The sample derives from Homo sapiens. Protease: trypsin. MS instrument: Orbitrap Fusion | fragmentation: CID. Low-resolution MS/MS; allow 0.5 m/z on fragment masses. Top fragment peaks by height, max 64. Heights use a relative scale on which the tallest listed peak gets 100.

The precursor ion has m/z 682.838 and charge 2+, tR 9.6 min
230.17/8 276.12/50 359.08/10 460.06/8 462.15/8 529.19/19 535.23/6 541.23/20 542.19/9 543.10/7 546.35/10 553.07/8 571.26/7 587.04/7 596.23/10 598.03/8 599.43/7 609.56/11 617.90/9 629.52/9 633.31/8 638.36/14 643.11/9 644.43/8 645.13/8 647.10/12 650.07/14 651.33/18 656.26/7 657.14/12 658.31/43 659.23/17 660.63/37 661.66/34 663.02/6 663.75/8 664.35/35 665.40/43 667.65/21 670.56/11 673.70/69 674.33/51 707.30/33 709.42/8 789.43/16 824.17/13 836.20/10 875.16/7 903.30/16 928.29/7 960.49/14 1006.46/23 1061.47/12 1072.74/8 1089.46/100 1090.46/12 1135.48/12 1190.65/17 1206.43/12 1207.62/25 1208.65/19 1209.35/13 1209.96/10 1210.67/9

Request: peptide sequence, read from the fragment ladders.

Precursor record: m/z 682.838 | charge 2+ | neutral mass 1363.661 Da.

y ladder, read from the C-terminal end, beginning with water plus a proton (19.018):
y2 276.12: +257.10 = possibly A + W, or C(+57.02) + P, or E + Q, or R + T (order not shown)
y 462.15: +186.03 = possibly W, or A + D, or E + G, or S + V (order not shown)
y 707.30: +245.15 = possibly M + N (order not shown)
y 836.20: +128.90 = E
y 1006.46: +170.26 = possibly A + V, or G + L/I (order not shown)
From the last y ion up to MH+: 358.21 = E with the terminal +229.16

b fragments, read from the N-terminus, starting with one proton (1.007):
b1 359.08: +358.07 = E with the terminal +229.16
b 529.19: +170.11 = possibly A + V, or G + L/I (order not shown)
b 658.31: +129.12 = E
b 789.43: +131.12 = M
b 903.30: +113.87 = N
b 960.49: +57.19 = G
b 1089.46: +128.97 = E
b 1190.65: +101.19 = T
Between the last b ion and the whole peptide (MH+ - H2O): 156.01 = R

Result: (tmt)-E<170.11>EMNGETR, incomplete where a mass is shown.

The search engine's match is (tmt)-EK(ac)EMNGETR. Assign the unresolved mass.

K(ac) accounts for the 170.11 gap (calc. 170.106).
The peptide's calculated mass is 1363.660 Da.

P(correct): 99%
Assigned peaks:
- y2, 276.12
- y4, 462.15
- y6, 707.30
- y7, 836.20
- y8, 1006.46
- b1, 359.08
- b2, 529.19
- b3, 658.31
- b4, 789.43
- b5, 903.30
- b6, 960.49
- b7, 1089.46
- b8, 1190.65
- a7, 1061.47
- p-H2O++, 673.70
- b3 isotope, 659.23
- b7 isotope, 1090.46